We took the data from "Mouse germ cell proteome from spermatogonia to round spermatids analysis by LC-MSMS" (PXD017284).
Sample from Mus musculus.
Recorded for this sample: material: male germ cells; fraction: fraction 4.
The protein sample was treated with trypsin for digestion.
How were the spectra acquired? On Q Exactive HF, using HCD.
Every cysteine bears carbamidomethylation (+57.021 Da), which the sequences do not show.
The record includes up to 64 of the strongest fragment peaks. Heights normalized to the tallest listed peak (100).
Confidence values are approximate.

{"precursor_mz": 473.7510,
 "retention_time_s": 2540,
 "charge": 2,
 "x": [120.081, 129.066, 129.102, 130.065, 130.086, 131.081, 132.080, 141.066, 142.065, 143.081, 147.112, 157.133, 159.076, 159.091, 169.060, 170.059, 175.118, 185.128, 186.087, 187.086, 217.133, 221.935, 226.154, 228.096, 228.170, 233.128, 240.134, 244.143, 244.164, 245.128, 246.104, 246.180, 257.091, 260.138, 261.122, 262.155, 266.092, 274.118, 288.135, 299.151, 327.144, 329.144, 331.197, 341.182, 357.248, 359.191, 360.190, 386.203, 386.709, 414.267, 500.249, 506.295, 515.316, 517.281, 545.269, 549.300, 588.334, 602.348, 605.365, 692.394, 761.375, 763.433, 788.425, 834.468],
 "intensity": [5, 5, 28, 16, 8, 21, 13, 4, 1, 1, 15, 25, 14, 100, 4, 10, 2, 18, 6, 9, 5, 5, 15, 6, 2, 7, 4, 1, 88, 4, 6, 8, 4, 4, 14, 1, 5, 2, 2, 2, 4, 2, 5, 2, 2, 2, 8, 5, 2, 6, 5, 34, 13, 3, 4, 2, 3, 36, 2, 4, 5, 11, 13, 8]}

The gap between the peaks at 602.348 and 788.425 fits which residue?
It works out to 186.077, which fits tryptophan (W) (residue mass 186.079).

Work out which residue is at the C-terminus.
Lysine, symbol K.

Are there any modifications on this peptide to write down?
No modification to report.

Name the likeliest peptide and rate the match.
GTWSTGLPK (firm, 99%)

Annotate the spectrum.
159.091 = Imm-W, 244.164 = y2, 602.348 = y6, 129.102 = y1-H2O, 131.081 = a2, 147.112 = y1, 226.154 = y2-H2O, 159.076 = b2, 515.316 = y5, 788.425 = y7, 130.086 = y1-NH3, 414.267 = y4, 386.203 = y7-NH3²⁺, 141.066 = b2-H2O, 327.144 = b3-H2O, 260.138 = internal TW-CO, 359.191 = internal STGL, 357.248 = y3, 274.118 = internal WS, 288.135 = internal TW

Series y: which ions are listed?
y1, y2, y3, y4, y5, y6 and y7.

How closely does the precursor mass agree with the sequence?
-4.8 ppm, based on a calculated m/z of 473.7533.

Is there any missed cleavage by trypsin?
It has none.

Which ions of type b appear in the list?
b2.